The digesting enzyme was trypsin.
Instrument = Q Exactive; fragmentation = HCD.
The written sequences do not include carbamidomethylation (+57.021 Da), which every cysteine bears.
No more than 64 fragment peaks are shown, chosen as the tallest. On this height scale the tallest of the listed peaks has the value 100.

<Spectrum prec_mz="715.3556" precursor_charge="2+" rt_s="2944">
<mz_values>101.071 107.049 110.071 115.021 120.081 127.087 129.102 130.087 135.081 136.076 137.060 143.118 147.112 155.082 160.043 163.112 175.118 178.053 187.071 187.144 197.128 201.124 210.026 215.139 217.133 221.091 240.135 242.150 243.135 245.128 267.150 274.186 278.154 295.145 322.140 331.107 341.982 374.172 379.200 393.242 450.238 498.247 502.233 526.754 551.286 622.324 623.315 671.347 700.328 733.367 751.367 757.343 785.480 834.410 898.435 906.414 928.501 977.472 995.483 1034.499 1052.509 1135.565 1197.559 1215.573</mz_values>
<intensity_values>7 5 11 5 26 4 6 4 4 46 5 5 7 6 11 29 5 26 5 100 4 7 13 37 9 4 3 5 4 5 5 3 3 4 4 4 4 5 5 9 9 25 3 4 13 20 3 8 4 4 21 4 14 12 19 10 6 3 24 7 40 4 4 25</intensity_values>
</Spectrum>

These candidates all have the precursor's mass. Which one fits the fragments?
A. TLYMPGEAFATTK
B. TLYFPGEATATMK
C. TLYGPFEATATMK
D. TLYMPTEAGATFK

C; TLYGPFEATATMK. The matched b and y ions number 5 for A, 11 for B, 14 for C and 5 for D.

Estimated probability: 0.99
Annotation: imm. F at 120.081 | internal-GP-28 at 127.087 | y1-18 at 129.102 | y1-17 at 130.087 | imm. Y at 136.076 | y1 at 147.112 | internal-GP at 155.082 | a2 at 187.144 | b2-18 at 197.128 | b2 at 215.139 | internal-PF-28 at 217.133 | internal-YG at 221.091 | internal-PF at 245.128 | y2 at 278.154 | internal-PFE at 374.172 | y3 at 379.200 | y4 at 450.238 | y9^2 at 498.247 | y10^2 at 526.754 | y5 at 551.286 | y6 at 622.324 | y7 at 751.367 | y8 at 898.435 | y9-18 at 977.472 | y9 at 995.483 | y10-18 at 1034.499 | y10 at 1052.509 | y11-18 at 1197.559 | y11 at 1215.573